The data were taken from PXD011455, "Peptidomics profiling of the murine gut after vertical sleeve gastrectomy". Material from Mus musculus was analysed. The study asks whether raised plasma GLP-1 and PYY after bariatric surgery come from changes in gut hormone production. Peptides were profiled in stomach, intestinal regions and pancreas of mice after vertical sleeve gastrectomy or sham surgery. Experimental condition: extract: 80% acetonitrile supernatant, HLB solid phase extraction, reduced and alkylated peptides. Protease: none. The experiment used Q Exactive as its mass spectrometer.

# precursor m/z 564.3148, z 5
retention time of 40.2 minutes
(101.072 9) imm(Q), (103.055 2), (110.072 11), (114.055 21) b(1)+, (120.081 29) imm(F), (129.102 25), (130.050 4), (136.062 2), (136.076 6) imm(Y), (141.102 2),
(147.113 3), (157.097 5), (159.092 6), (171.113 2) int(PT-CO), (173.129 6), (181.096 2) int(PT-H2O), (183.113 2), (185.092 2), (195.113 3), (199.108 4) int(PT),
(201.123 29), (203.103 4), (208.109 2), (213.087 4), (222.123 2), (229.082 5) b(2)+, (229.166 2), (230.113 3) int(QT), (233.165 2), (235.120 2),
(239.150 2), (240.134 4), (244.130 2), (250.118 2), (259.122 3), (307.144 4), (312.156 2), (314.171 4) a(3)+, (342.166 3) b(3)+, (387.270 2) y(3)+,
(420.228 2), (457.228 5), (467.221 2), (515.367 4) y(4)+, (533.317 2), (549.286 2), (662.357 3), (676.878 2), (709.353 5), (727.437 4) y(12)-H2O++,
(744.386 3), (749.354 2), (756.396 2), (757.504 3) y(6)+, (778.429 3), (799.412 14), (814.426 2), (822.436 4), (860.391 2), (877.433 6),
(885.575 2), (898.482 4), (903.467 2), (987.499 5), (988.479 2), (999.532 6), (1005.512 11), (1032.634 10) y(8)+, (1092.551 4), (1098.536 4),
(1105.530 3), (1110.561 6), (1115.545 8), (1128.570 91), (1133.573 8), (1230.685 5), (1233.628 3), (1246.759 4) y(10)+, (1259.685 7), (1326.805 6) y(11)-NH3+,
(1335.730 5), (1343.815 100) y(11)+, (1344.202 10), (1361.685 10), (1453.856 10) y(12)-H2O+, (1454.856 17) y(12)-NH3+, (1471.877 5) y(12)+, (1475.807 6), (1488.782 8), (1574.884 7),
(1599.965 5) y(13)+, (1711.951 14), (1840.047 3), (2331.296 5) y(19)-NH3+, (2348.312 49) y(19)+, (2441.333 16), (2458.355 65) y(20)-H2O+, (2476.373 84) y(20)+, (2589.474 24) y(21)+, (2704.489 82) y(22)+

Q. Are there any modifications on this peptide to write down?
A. Yes, namely acetylation on the N-terminus.

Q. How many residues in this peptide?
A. 23 residues long.

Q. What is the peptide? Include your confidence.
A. (+42.01)-ADIQTERAYQKQPTIFQNKKRVL [0.99]

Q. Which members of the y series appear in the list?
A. y3, y4, y6, y8, y10, y11, y12, y13, y19, y20, y21 and y22.

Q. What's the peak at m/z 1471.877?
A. Peak m/z 1471.877 -> y(12)+: the last 12 residues (QPTIFQNKKRVL), charge 1+.